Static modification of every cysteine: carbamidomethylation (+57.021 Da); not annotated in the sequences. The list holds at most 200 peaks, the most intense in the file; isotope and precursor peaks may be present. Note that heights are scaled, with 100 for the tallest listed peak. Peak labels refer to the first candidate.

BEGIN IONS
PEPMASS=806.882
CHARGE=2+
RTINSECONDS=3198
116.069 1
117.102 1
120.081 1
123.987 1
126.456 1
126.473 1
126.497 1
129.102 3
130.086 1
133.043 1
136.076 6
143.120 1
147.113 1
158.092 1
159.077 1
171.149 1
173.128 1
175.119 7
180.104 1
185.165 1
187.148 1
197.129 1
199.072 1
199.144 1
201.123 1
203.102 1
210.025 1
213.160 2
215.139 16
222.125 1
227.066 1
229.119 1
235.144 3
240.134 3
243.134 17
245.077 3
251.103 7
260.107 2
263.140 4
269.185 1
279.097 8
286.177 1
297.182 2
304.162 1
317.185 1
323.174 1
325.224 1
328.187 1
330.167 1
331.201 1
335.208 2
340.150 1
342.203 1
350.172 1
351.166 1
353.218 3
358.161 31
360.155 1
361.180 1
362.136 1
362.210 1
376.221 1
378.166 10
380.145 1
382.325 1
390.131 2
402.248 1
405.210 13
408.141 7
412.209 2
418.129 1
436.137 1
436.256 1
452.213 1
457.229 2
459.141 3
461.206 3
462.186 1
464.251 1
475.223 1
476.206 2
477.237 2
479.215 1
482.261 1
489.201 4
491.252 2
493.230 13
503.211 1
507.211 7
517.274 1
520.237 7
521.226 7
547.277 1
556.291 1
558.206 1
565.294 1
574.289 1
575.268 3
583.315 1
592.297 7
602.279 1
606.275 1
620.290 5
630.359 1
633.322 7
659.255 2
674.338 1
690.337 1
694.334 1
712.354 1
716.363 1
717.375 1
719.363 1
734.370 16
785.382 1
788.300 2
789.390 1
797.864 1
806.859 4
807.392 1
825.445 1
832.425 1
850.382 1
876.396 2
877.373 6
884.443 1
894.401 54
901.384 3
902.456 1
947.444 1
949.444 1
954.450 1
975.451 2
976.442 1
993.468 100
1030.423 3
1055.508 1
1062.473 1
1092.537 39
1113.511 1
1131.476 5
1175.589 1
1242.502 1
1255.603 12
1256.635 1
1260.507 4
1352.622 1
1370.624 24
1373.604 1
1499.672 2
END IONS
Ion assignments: 175.119 y1 +R, 304.162 y2 +E, 405.210 y3 +T, 520.237 y4 +D, 633.322 y5 +L, 734.370 y6 +T, 894.401 y7 +C, 993.468 y8 +V, 1092.537 y9 +V, 1255.603 y10 +Y, 1370.624 y11 +D, 1499.672 y12 +E, 243.134 b2 +LE, 358.161 b3 +D, 521.226 b4 +Y, 620.290 b5 +V, 719.363 b6 +V, 158.092 y1-NH3, 716.363 y6-H2O, 876.396 y7-H2O, 877.373 y7-NH3, 975.451 y8-H2O, 976.442 y8-NH3, 1352.622 y11-H2O, 340.150 b3-H2O, 503.211 b4-H2O, 602.279 b5-H2O, 215.139 a2, 330.167 a3, 493.230 a4, 592.297 a5, 171.149 internal VV-CO, 199.144 internal VV, 201.123 internal LD-CO, 227.066 internal ED-H2O, 229.119 internal LD, 235.144 internal YV-CO, 245.077 internal ED, 251.103 internal DY-CO, 260.107 internal VC, 263.140 internal YV, 279.097 internal DY, 362.210 internal YVV, 378.166 internal DYV, 390.131 internal EDY-H2O, 408.141 internal EDY, 477.237 internal DYVV, 507.211 internal EDYV, 133.043 imm C(cam), 136.076 imm Y
Proposed peptide: LEDYVVCTLDTER (very high)
Formula: C68H109N17O26S
Theoretical neutral mass: 1611.7450 Da
Share of listed intensity explained: 81%
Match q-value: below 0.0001
Termini: one end was not made by the enzyme
Stretches of unproven order: none

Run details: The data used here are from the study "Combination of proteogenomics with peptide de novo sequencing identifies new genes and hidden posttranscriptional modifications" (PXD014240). Sample: Sordaria macrospora. Conditions of this sample: strain: R19027 (wild type); genotype: wild type; genome: PRJNA391581; material: mycelium; time: 7 days; medium: BMM liquid medium; method: trypsin digestion, pH 8. The proteins were cleaved with trypsin.